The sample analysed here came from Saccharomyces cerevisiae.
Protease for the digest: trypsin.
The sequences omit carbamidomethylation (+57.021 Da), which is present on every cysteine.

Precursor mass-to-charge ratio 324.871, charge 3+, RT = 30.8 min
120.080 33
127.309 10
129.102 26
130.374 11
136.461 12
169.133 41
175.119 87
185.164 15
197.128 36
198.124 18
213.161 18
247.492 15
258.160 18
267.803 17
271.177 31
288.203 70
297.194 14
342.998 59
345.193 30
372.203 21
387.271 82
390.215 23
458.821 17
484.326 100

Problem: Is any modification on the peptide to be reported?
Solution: No modification to report.

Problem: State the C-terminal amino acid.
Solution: Arginine, written R.

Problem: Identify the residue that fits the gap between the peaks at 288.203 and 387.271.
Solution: Gap of 99.068 observed, consistent with residue mass 99.068 for valine (V).

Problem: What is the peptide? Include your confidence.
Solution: KFNVPVIR
P(correct): 99%

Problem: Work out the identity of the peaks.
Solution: 484.326 y4; 175.119 y1; 387.271 y3; 288.203 y2; 169.133 internal VP-CO; 197.128 internal VP; 120.080 immonium F; 271.177 y2-NH3; 390.215 b3; 372.203 b3-H2O; 258.160 b2-H2O; 213.161 internal VI; 185.164 internal VI-CO

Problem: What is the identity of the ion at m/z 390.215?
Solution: The peak at m/z 390.215 belongs to b3, i.e. the first 3 residues (KFN), charge 1+.

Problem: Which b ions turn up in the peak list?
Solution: b3.

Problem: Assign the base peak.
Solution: It is y4 at m/z 484.326: the last 4 residues (PVIR), charge 1+.

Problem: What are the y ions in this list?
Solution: y1, y2, y3 and y4.